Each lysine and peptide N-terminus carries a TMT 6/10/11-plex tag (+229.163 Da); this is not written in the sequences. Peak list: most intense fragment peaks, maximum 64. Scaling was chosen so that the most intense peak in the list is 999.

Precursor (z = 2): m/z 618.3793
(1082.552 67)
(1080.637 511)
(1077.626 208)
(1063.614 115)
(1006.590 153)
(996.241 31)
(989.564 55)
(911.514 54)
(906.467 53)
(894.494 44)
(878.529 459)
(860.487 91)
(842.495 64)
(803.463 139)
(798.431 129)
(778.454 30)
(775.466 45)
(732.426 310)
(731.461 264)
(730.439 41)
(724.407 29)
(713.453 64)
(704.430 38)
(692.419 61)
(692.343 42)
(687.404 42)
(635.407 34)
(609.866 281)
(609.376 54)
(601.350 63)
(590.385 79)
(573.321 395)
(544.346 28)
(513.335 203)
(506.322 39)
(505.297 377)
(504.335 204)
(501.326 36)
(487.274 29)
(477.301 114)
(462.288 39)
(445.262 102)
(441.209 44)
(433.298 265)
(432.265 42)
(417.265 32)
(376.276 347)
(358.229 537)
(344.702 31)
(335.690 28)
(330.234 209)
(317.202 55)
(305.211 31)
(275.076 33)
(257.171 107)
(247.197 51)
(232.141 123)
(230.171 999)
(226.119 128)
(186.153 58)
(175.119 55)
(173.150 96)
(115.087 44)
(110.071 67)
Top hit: QFLNAGK
Confidence: 0.95
Modifications: only the fixed ones
Error: +0.1 ppm
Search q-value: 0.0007
From protein: Biliverdin reductase A (BLVRA, A0A8P0S972)
Order not shown by the fragments: L3-N4
Peaks accounted for:
230.171: intact tag
358.229: b1
878.529: y6
505.297: b2
376.276: y1
732.426: b4
609.866: precursor-NH3++
433.298: y2
731.461: y5
330.234: a1
504.335: y3
803.463: b5
477.301: a2
860.487: b6
590.385: a3
601.350: b3-NH3
609.376: precursor-H2O++
775.466: a5
704.430: a4

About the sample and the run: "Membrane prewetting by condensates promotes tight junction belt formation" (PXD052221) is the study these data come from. Sample origin: Canis lupus familiaris. The sample: strain: MDCK-II. The sample was digested using trypsin. Measured on Orbitrap Fusion Lumos.